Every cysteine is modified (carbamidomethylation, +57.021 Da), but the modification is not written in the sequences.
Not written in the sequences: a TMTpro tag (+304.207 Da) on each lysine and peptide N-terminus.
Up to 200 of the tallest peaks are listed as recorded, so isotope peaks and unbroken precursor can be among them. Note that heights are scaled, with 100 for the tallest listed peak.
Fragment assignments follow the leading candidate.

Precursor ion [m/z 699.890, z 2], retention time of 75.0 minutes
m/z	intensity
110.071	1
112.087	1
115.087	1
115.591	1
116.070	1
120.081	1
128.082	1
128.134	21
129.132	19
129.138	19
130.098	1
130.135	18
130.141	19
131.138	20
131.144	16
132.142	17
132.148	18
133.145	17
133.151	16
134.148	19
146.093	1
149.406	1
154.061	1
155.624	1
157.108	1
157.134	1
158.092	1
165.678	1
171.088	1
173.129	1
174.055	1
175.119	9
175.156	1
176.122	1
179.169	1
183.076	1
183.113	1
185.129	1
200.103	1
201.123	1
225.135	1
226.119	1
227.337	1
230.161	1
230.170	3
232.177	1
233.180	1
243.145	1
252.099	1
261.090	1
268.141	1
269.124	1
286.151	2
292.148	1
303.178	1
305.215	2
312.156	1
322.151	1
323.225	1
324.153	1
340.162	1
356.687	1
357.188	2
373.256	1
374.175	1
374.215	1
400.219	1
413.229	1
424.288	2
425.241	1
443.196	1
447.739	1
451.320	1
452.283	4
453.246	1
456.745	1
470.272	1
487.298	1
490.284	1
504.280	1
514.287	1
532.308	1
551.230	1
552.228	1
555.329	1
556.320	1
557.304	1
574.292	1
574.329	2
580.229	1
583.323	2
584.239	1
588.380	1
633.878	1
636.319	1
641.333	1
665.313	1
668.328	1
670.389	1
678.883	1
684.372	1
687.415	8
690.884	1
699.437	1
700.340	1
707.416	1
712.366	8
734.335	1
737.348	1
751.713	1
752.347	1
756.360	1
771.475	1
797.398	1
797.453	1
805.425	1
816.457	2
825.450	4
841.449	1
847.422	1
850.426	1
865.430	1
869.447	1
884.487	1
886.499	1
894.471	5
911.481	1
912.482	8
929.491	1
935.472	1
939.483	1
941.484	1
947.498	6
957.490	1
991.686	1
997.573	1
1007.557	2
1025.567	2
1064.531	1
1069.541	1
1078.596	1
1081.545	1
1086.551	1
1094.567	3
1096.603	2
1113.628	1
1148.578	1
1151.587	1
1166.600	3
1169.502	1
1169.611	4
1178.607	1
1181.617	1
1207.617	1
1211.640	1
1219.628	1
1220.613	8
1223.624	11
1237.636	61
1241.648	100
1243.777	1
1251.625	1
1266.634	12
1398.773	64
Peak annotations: 175.119 [y1 +R]; 303.178 [y2 +Q]; 374.215 [y3 +A]; 487.298 [y4 +L]; 574.329 [y5 +S]; 687.415 [y6 +L]; 816.457 [y7 +E]; 947.498 [y8 +M]; 452.283 [b1 +F]; 583.323 [b2 +M]; 712.366 [b3 +E]; 825.450 [b4 +L]; 912.482 [b5 +S]; 1025.567 [b6 +L]; 1096.603 [b7 +A]; 157.108 [y1-18]; 158.092 [y1-17]; 286.151 [y2-17]; 357.188 [y3-17]; 470.272 [y4-17]; 556.320 [y5-18]; 557.304 [y5-17]; 670.389 [y6-17]; 400.219 [y7-17^2]; 929.491 [y8-18]; 894.471 [b5-18]; 1007.557 [b6-18]; 1078.596 [b7-18]; 424.288 [a1]; 555.329 [a2]; 684.372 [a3]; 797.453 [a4]; 884.487 [a5]; 997.573 [a6]; 690.884 [precursor-18^2]; 1398.773 [precursor]; 374.175 [int. MEL]; 112.087 [immonium R-17]; 120.081 [immonium F]; 305.215 [cleaved tag]; 128.134 [tag reporter]; 129.132 [tag reporter]; 129.138 [tag reporter]; 130.135 [tag reporter]; 130.141 [tag reporter]; 131.138 [tag reporter]; 131.144 [tag reporter]; 132.142 [tag reporter]; 132.148 [tag reporter]; 133.145 [tag reporter]; 133.151 [tag reporter]; 134.148 [tag reporter]; 176.122 [y1 isotope]
Candidates:
1) FMELSLAQR (0.99)
Mods: only the fixed ones
Molecular formula: C56[13C]7H104N14[15N]2O17S
Share of listed intensity explained: 61%
Cleavages seen: 8 of 8
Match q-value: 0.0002
Species: Rattus norvegicus
Precursor neutral mass: 1397.765 Da
Residues whose order the peaks leave open: none

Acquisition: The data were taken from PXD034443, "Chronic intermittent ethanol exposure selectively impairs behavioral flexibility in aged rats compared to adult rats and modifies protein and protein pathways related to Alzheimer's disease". Origin (species): Rattus norvegicus. Sample conditions: material: hippocampus; time: aged (70 weeks old at start); tmt mix: ethanol gavage and water gavage rats; fraction: 12. The digesting enzyme was trypsin. The experiment used Q Exactive HF as its mass spectrometer.